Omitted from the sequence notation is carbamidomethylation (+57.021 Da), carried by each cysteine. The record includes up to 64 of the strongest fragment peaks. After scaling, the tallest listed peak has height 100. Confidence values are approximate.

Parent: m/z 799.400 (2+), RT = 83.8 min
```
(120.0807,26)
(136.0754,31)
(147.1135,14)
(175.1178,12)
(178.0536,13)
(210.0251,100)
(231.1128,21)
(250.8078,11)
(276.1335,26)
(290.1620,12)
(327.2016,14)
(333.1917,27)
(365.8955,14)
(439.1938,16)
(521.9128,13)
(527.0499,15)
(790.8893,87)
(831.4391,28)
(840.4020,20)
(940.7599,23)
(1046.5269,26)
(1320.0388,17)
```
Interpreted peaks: 120.0807: imm. F; 136.0754: imm. Y; 147.1135: y1; 276.1335: b2; 327.2016: int. INV; 333.1917: y2; 439.1938: b3; 790.8893: p-NH3++; 1046.5269: y8
Interpretation: QFYINVQKDEWK (confidence 90%)
Backbone bonds with an ion: 5 of 11 | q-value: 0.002

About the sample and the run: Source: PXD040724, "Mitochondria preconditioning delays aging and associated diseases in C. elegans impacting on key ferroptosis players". organism=Caenorhabditis elegans. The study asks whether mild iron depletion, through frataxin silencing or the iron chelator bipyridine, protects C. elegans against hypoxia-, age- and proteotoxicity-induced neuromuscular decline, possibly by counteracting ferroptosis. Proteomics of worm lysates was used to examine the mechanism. The sample: material: whole worms; extract: tryptic digest of worm lysate. Enzyme used for proteolysis: trypsin. MS instrument: Q Exactive.